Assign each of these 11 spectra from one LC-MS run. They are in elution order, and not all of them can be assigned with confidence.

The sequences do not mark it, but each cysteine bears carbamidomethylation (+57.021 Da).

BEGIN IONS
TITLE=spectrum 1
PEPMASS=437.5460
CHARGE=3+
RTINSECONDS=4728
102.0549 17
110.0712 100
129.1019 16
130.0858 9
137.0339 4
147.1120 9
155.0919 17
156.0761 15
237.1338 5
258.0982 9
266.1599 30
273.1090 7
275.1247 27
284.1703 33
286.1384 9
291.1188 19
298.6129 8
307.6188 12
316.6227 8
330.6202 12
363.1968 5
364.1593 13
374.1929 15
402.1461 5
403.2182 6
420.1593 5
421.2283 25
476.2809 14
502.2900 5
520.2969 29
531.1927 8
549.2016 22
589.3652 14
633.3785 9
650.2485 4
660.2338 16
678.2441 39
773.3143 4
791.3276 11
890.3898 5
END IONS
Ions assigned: y1 (147.1120); y2 (284.1703); y3 (421.2283); y4 (520.2969); y5 (633.3785); b2 (291.1188); b3 (420.1593); b4 (549.2016); b5 (678.2441); b6 (791.3276); b7 (890.3898); y1-H2O (129.1019); y1-NH3 (130.0858); y2-H2O (266.1599); y3-H2O (403.2182); b2-H2O (273.1090); b3-H2O (402.1461); b4-H2O (531.1927); b5-H2O (660.2338); b5-H2O++ (330.6202); b6-H2O (773.3143); a5 (650.2485); internal VH (237.1338); internal HH (275.1247); internal VHH (374.1929); E immonium (102.0549); H immonium (110.0712)
ID: H(+15.99)HEEEIVHHK
Estimated probability: 40%
Lower-ranked matches: HH(+15.99)EEEIVHHK, probability 30%
Same sequence; the site is what is uncertain.
Measured neutral mass: 1309.616 Da

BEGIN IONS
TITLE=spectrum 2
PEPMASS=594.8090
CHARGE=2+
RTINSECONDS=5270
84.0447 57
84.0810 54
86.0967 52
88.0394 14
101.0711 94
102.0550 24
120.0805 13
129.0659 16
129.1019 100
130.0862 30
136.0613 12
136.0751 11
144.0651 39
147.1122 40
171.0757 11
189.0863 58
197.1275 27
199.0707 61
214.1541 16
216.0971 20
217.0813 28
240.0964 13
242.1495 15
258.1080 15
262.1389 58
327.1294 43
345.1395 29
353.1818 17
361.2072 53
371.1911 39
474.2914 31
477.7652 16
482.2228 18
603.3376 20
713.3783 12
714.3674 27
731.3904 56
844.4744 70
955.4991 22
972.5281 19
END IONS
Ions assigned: y1 (147.1122); y2 (262.1389); y3 (361.2072); y4 (474.2914); y5 (603.3376); y6 (731.3904); y7 (844.4744); y8 (972.5281); b2 (217.0813); b3 (345.1395); y1-H2O (129.1019); y1-NH3 (130.0862); y6-H2O (713.3783); y6-NH3 (714.3674); y8-NH3 (955.4991); y8-H2O++ (477.7652); b2-H2O (199.0707); b3-H2O (327.1294); a1 (88.0394); a2 (189.0863); internal QL-CO (214.1541); internal QL (242.1495); internal QQ(+0.98) (258.1080); internal LQQ(+0.98) (371.1911); Q-NH3 immonium (84.0447); K-NH3 immonium (84.0810); L/I immonium (86.0967); Q immonium (101.0711)
ID: DTQLQQ(+0.98)IVDK
Estimated probability: 95%
Cleavages seen: 8 of 9 | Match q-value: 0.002 | Measured neutral mass: 1187.603 Da

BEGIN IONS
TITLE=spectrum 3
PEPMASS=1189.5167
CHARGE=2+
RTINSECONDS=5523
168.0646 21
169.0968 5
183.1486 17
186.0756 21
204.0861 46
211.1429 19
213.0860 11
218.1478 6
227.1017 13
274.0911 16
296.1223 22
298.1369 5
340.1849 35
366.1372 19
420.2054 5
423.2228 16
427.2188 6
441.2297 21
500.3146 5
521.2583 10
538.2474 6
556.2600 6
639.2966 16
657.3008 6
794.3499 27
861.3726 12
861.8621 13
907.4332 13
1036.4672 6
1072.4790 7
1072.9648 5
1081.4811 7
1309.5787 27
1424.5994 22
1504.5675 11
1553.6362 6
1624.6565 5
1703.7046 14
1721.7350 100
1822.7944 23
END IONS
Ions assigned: y2 (218.1478); y4 (420.2054); y5 (521.2583); y8 (794.3499); y9 (907.4332); y10 (1036.4672); y13 (1309.5787); y14 (1424.5994); y15 (1553.6362); y16 (1624.6565); y17 (1721.7350); y17++ (861.3726); y18 (1822.7944); y21++ (1081.4811); b4 (427.2188); b5 (556.2600); b6 (657.3008); y17-H2O (1703.7046); y21-H2O++ (1072.4790); y21-NH3++ (1072.9648); b3-H2O (296.1223); b5-H2O (538.2474); b6-H2O (639.2966); internal PA (169.0968); internal PL-CO (183.1486); internal PL (211.1429); internal PAE (298.1369); internal PLQ(+0.98) (340.1849); internal PLQ(+0.98)T (441.2297)
ID: ESPLQ(+0.98)TPAEDGSEELGSETSDAK
Estimated probability: 99%
Cleavages seen: 14 of 22 | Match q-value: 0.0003 | Measured neutral mass: 2377.019 Da

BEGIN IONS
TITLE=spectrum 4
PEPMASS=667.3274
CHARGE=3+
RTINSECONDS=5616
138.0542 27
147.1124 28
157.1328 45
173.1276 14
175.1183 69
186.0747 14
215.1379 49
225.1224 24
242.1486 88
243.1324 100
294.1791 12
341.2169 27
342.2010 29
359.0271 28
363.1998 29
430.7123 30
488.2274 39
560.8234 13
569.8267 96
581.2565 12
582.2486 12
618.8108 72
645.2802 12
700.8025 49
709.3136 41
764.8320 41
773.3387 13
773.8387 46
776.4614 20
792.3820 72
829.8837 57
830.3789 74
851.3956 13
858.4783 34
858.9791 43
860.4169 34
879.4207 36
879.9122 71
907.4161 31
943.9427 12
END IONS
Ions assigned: y1 (175.1183); y7 (860.4169); y7++ (430.7123); y8++ (488.2274); y10++ (581.2565); y11++ (645.2802); y12++ (709.3136); y13++ (773.8387); y14++ (830.3789); y15++ (879.9122); y16++ (943.9427); b2 (242.1486); b3 (341.2169); y12-NH3++ (700.8025); y13-H2O++ (764.8320); b2-NH3 (225.1224); internal LQ(+0.98)-CO (215.1379); internal LQ(+0.98) (243.1324); internal VLQ(+0.98) (342.2010)
ID: IQVLQ(+0.98)QQADDAEERAER
Estimated probability: 90%
Cleavages seen: 10 of 16 | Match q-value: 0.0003 | Measured neutral mass: 1998.960 Da

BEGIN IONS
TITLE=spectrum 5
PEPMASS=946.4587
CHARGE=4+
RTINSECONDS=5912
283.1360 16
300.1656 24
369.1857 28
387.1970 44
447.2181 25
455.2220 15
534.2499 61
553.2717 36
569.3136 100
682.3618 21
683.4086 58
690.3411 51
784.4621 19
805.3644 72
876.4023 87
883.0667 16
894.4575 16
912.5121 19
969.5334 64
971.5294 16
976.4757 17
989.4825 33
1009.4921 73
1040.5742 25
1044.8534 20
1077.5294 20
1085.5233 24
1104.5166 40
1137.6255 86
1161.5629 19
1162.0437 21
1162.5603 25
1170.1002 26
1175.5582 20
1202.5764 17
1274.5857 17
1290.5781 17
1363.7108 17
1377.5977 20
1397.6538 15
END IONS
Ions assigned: y7 (683.4086); y10 (912.5121); y11 (969.5334); y12 (1040.5742); y13 (1137.6255); y13++ (569.3136); y15 (1363.7108); y15++ (682.3618); y23++ (1170.1002); y32+++ (1044.8534); b3 (300.1656); b4 (387.1970); b3-NH3 (283.1360); b4-H2O (369.1857); b6-H3PO4 (553.2717); b23-H3PO4++ (1161.5629); internal PAGGAT (455.2220)
ID: GNKSPS(+79.97)PPDGSPAATPEIRVN(+0.98)HEPEPAGGATPGATLPK
Estimated probability: 80%
Measured neutral mass: 3781.806 Da

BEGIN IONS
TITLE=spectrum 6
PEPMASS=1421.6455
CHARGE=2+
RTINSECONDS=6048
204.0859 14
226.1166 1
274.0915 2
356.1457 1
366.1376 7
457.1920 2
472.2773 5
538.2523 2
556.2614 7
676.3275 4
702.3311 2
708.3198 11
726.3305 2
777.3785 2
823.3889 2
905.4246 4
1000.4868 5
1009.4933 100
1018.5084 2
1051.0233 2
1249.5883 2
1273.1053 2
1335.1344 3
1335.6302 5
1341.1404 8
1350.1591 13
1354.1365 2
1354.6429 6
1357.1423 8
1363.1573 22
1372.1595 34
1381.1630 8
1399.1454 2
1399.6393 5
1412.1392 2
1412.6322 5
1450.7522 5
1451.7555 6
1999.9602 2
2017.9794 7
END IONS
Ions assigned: y6 (676.3275); y7 (777.3785); y8 (905.4246); y9 (1018.5084); y12 (1450.7522); y17 (2017.9794); y17++ (1009.4933); b4 (457.1920); b5 (556.2614); y9-H2O (1000.4868); y17-H2O (1999.9602); y18-H3PO4++ (1051.0233); y22-H3PO4++ (1273.1053); b5-H2O (538.2523); b7-H3PO4 (726.3305); b8-H3PO4 (823.3889); precursor-H3PO4++ (1372.1595); precursor-H2O++ (1412.1392); precursor-NH3++ (1412.6322); internal PEE (356.1457); y12 isotope (1451.7555)
ID: TPEEVST(+79.97)PPEEDRLYLQTPTSSER isolated at M+1
Estimated probability: 90%
Cleavages seen: 8 of 23 | Measured neutral mass: 2841.276 Da (M+1 peak)

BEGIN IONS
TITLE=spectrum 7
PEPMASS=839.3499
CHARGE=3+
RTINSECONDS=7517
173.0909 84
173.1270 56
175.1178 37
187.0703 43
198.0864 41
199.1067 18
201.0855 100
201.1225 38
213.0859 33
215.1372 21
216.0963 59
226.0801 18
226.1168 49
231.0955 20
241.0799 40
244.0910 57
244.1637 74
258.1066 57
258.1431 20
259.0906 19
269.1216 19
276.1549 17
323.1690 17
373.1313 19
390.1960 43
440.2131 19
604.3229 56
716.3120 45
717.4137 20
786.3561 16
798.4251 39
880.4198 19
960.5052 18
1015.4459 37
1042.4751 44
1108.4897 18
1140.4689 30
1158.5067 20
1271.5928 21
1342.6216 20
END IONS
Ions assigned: y2 (276.1549); y3 (390.1960); y5 (604.3229); y6 (717.4137); y8 (960.5052); y2-H2O (258.1431)
ID: DN(+0.98)M(+15.99)DDNFLEGEEENELTLNEK isolated at M+1
Estimated probability: 40%
Lower-ranked matches: DNM(+15.99)DDN(+0.98)FLEGEEENELTLNEK isolated at M+1, probability 30%; DNM(+15.99)DDNFLEGEEENELTLNEK isolated at M+2, probability 15%
The extra dalton could be deamidation or an isotope peak.
Measured neutral mass: 2515.028 Da (M+1 peak)

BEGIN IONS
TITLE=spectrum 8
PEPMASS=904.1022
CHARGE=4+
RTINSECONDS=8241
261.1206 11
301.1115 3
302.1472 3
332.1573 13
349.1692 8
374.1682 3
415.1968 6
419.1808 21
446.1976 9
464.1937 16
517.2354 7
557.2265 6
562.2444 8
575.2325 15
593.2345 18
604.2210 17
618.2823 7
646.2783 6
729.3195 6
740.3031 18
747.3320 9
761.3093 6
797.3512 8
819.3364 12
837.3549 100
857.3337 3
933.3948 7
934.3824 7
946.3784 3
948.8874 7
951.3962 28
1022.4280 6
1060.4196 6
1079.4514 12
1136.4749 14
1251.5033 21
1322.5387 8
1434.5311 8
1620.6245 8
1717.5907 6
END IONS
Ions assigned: y3 (349.1692); y4 (464.1937); y5 (593.2345); y6 (740.3031); y7 (837.3549); y7++ (419.1808); y8 (951.3962); y9 (1022.4280); y10 (1079.4514); y11 (1136.4749); y12 (1251.5033); y13 (1322.5387); b4 (446.1976); b5 (517.2354); b6 (618.2823); b8 (933.3948); y7-H2O (819.3364); b7-H2O (729.3195); internal PY (261.1206); internal AN(+0.98)GG (301.1115); internal PFG (302.1472); internal PYA (332.1573); internal PFE (374.1682); internal PYATE (562.2444); internal PFEDD (604.2210)
ID: GQPYATEWSDDESGNPFGGS(+79.97)EAN(+0.98)GGANPFEDDSK
Estimated probability: 90%
Cleavages seen: 15 of 33 | Taxon: Macaca mulatta | Measured neutral mass: 3612.380 Da

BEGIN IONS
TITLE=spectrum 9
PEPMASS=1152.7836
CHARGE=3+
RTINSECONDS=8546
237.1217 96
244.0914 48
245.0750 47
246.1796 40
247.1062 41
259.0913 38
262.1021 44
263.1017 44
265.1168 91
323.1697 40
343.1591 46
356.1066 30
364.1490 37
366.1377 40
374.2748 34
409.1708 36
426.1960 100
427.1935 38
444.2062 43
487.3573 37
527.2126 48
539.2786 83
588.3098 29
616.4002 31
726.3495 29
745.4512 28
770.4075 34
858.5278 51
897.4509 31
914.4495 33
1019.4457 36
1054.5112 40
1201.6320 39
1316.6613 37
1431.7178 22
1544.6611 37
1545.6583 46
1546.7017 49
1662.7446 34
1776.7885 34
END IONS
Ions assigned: y2 (246.1796); y3 (374.2748); y4 (487.3573); y5 (616.4002); y6 (745.4512); y7 (858.5278); y10 (1201.6320); y11 (1316.6613); y13 (1546.7017); y15 (1776.7885); b2 (265.1168); b4 (527.2126); b2-H2O (247.1062); a2 (237.1217); internal NDL (343.1591); internal TFD (364.1490)
ID: YTFDFSEEEDDDADDDDDDNNDLEELKVK isolated at M+1
Estimated probability: 85%
Cleavages seen: 12 of 28 | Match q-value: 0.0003 | Taxon: Macaca mulatta | Measured neutral mass: 3455.329 Da (M+1 peak)

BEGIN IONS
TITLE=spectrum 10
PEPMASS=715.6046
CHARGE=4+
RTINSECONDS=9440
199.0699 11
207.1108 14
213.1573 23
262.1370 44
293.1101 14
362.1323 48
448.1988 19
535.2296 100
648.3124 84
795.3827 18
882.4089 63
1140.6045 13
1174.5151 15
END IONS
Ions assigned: y2 (262.1370); y4 (448.1988); y5 (535.2296); y6 (648.3124); y7 (795.3827); y8 (882.4089); y10 (1174.5151); b2 (213.1573); b10 (1140.6045); internal YE (293.1101)
ID: VLSPLRS(+79.97)PPLIGSESAYESFLSADDK isolated at M+1
Estimated probability: 50%
Lower-ranked matches: VLS(+79.97)PLRSPPLIGSESAYESFLSADDK isolated at M+1, probability 35%
Same sequence; the site is what is uncertain.
Measured neutral mass: 2858.389 Da (M+1 peak)

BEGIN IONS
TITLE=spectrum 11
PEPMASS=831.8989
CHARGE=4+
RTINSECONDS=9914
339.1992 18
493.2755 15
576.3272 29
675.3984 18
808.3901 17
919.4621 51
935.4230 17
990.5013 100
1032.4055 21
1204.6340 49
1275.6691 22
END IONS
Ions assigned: y6 (576.3272); y7 (675.3984); y9 (919.4621); y10 (990.5013); y12 (1204.6340); y13 (1275.6691); b8-H3PO4 (808.3901); b10-H2O (1032.4055); internal PQL (339.1992)
ID: HLS(+79.97)NVSSTGSIDMVDSPQLATLADEVSASLAK isolated at M+1
Estimated probability: 15%
Lower-ranked matches: HLSNVS(+79.97)STGSIDMVDSPQLATLADEVSASLAK isolated at M+1, probability 15%; HLSNVSS(+79.97)TGSIDMVDSPQLATLADEVSASLAK isolated at M+1, probability 15%; HLSNVSSTGSIDMVDS(+79.97)PQLATLADEVSASLAK isolated at M+1, probability 5%
Same sequence; the site is what is uncertain.
Measured neutral mass: 3323.566 Da (M+1 peak)

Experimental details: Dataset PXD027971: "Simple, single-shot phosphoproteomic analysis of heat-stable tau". The study's record names Macaca mulatta and Rattus norvegicus. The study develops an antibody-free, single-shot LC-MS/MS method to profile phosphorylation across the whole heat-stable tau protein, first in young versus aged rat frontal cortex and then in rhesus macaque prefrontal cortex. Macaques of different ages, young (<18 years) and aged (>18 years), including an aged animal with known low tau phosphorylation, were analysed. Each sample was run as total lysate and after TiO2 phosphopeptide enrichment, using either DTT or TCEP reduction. Recorded for this sample: material: dorsolateral prefrontal cortex; time: 19.5 years of age; age group: aged, low tau phosphorylation; extract: heat-stable fraction, TiO2 phosphopeptide enrichment. Proteolysis: trypsin. The measurements were made on Q Exactive.